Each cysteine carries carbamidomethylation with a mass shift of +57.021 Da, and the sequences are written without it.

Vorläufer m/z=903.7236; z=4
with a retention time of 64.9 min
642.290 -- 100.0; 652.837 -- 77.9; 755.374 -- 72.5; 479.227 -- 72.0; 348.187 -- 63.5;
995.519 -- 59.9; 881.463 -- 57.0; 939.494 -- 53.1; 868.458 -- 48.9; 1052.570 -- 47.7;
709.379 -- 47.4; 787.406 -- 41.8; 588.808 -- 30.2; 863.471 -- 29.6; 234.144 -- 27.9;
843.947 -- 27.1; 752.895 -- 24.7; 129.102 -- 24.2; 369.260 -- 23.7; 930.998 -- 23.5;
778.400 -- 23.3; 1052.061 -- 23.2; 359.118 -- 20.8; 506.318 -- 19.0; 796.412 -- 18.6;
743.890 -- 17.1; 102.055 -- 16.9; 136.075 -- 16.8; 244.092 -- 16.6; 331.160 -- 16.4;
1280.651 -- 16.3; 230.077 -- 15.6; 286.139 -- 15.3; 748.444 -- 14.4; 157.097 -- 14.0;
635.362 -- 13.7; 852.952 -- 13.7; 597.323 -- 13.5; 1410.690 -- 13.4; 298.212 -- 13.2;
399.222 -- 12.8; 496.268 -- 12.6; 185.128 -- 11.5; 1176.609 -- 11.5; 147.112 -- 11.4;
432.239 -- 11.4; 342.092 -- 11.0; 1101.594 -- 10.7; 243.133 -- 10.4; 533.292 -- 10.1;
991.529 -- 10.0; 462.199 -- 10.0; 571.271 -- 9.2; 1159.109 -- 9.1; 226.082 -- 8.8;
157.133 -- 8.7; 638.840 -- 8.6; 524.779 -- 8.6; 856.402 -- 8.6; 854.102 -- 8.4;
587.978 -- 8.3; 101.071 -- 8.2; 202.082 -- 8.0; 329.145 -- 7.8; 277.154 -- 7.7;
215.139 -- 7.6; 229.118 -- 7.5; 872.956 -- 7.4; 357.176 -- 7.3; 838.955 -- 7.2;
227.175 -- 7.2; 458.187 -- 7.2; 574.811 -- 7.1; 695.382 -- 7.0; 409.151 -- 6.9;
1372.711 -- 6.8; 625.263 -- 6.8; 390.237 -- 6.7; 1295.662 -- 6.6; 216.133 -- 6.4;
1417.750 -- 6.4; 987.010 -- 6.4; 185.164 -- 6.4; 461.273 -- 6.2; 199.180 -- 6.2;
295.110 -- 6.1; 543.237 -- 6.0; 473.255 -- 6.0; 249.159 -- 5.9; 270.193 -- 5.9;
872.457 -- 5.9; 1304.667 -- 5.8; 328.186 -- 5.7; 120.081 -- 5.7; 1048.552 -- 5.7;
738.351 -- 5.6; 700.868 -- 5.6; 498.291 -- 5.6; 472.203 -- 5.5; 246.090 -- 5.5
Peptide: RIVHELDQGQQLSSIGVELVDNELAILYMNSK, probability 99%
Theoretical neutral mass: 3610.8665 Da | Intensity explained: 92% | Bonds covered: 29 of 31 | Source protein: Transcription elongation factor SPT6 (SUPT6H, Q7KZ85) | Taxon: Homo sapiens
What each peak is:
| m/z | ion |
|---|---|
| 101.071 | immonium Q |
| 102.055 | immonium E |
| 129.102 | y1-H2O |
| 136.075 | immonium Y |
| 147.112 | y1 |
| 157.097 | internal-GV |
| 157.133 | internal-LA-CO |
| 185.128 | internal-LA |
| 199.180 | internal-IL-CO |
| 202.082 | internal-NS |
| 215.139 | internal-EL-CO |
| 216.133 | y2-H2O |
| 227.175 | internal-IL |
| 229.118 | internal-LD |
| 230.077 | internal-DN |
| 234.144 | y2 |
| 243.133 | internal-EL |
| 244.092 | internal-DQ |
| 246.090 | internal-MN |
| 249.159 | internal-LY-CO |
| 270.193 | b2 |
| 277.154 | internal-LY |
| 286.139 | internal-GVE |
| 295.110 | internal-YM |
| 298.212 | internal-LAI |
| 328.186 | internal-LVD |
| 329.145 | internal-VDN |
| 331.160 | y3-NH3 |
| 348.187 | y3 |
| 357.176 | internal-LDQ |
| 359.118 | internal-DNE |
| 369.260 | b3 |
| 390.237 | internal-ILY |
| 399.222 | internal-IGVE |
| 409.151 | internal-YMN |
| 432.239 | b7^2+ |
| 458.187 | internal-VDNE |
| 461.273 | internal-AILY |
| 462.199 | y4-NH3 |
| 472.203 | internal-DNEL |
| 473.255 | b12^3+ |
| 479.227 | y4 |
| 496.268 | b8^2+ |
| 506.318 | b4 |
| 524.779 | b9^2+ |
| 587.978 | b16^3+ |
| 588.808 | b10^2+ |
| 625.263 | y5-NH3 |
| 635.362 | b5 |
| 642.290 | y5 |
| 652.837 | b11^2+ |
| 700.868 | b12-NH3^2+ |
| 709.379 | b12^2+ |
| 738.351 | y6-NH3 |
| 743.890 | b13-H2O^2+ |
| 748.444 | b6 |
| 752.895 | b13^2+ |
| 755.374 | y6 |
| 787.406 | b14-H2O^2+ |
| 796.412 | b14^2+ |
| 843.947 | b15-H2O^2+ |
| 852.952 | b15^2+ |
| 854.102 | b23^3+ |
| 863.471 | b7 |
| 868.458 | y7 |
| 872.457 | b16-H2O^2+ |
| 872.956 | b16-NH3^2+ |
| 881.463 | b16^2+ |
| 930.998 | b17^2+ |
| 939.494 | y8 |
| 987.010 | b18-NH3^2+ |
| 991.529 | b8 |
| 995.519 | b18^2+ |
| 1048.552 | b9 |
| 1052.061 | b19^2+ |
| 1052.570 | y9 |
| 1101.594 | b20^2+ |
| 1159.109 | b21^2+ |
| 1176.609 | b10 |
| 1280.651 | b23^2+ |
| 1295.662 | y11 |
| 1304.667 | b11 |
| 1372.711 | b25^2+ |
| 1410.690 | y12 |
| 1417.750 | b12 |

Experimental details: Organism: Homo sapiens. Sample conditions: strain: HEK293; material: cells; extract: total proteome; method: SILAC labelling; fraction: 01. The peptides result from digestion with trypsin. Ions fragmented via HCD.